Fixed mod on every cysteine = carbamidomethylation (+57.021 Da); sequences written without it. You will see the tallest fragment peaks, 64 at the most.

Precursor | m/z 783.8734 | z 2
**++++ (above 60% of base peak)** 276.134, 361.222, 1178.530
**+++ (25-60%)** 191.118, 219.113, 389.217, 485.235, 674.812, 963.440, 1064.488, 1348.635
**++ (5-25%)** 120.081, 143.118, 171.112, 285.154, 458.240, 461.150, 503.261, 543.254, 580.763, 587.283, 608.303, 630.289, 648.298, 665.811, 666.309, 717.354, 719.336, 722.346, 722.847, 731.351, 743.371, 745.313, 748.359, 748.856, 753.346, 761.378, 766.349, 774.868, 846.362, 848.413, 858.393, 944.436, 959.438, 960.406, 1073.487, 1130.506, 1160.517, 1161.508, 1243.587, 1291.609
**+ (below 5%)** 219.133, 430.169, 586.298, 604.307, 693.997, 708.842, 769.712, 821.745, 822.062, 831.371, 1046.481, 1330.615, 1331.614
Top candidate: AFGINTDSLYHELS [0.99]
PTMs: none
Elemental formula: C70H103N17O24
Explained intensity: 80%
Protein match: C-Jun-amino-terminal kinase-interacting protein 3 (MAPK8IP3, Q9UPT6)
Peaks accounted for: Imm-F (120.081) | internal GI-CO (143.118) | internal GI (171.112) | a2 (191.118) | b2 (219.113) | y2 (219.133) | b3 (276.134) | internal GIN (285.154) | a4 (361.222) | b4 (389.217) | internal YHE (430.169) | y4 (485.235) | b5 (503.261) | internal LYHE (543.254) | y10-H2O++ (580.763) | b6-H2O (586.298) | b6-NH3 (587.283) | b6 (604.307) | y5-H2O (630.289) | y5 (648.298) | b12-H2O++ (665.811) | b12-H2O++ 13C (666.309) | b12++ (674.812) | b7 (719.336) | b13-H2O++ (722.346) | b13-H2O++ 13C (722.847) | b13++ (731.351) | y6-H2O (743.371) | y13++ (748.359) | y13++ 13C (748.856) | y6 (761.378) | p-H2O++ (774.868) | y7 (848.413) | y8 (963.440) | y9-H2O (1046.481) | y9 (1064.488) | y10-H2O (1160.517) | y10-NH3 (1161.508) | y10 (1178.530) | y11 (1291.609) | b12-H2O (1330.615) | b12-H2O 13C (1331.614)

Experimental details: In terms of species, the sample is from Homo sapiens. How were the ions fragmented? By HCD.